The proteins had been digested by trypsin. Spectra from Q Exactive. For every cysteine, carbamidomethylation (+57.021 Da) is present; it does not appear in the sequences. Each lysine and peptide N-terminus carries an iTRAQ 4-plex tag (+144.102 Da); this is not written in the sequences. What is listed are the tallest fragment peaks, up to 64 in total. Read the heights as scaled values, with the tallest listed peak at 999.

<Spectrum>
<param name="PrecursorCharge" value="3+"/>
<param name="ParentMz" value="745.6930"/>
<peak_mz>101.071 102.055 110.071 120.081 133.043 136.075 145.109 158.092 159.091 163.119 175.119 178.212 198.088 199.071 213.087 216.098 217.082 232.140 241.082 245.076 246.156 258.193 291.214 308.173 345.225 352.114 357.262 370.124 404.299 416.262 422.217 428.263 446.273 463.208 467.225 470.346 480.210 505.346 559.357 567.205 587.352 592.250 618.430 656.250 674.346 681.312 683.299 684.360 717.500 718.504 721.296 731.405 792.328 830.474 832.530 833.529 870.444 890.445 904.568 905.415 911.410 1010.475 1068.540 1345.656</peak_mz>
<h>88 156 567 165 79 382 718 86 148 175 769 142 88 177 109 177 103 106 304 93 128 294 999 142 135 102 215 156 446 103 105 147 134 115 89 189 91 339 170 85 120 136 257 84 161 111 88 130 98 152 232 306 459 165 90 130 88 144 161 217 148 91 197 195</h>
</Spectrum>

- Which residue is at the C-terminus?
  Arginine, symbol R.

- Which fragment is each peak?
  {"101.071": "immonium Q", "102.055": "immonium E", "133.043": "immonium C(cam)", "145.109": "cleaved tag", "158.092": "y1-NH3", "175.119": "y1", "232.140": "b1", "345.225": "b2", "428.263": "b3-H2O", "446.273": "b3", "463.208": "y3", "559.357": "b4", "592.250": "y4", "721.296": "y5", "731.405": "b6", "792.328": "y6", "830.474": "b7", "905.415": "y7"}

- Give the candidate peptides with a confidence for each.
  1) SLTIN(+0.98)GVADENALAEECQR (0.98)

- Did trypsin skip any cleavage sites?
  None present.

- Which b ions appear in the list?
  b1, b2, b3, b4, b6 and b7.

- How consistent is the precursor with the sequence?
  Error -1.6 ppm vs. calculated m/z 745.6942.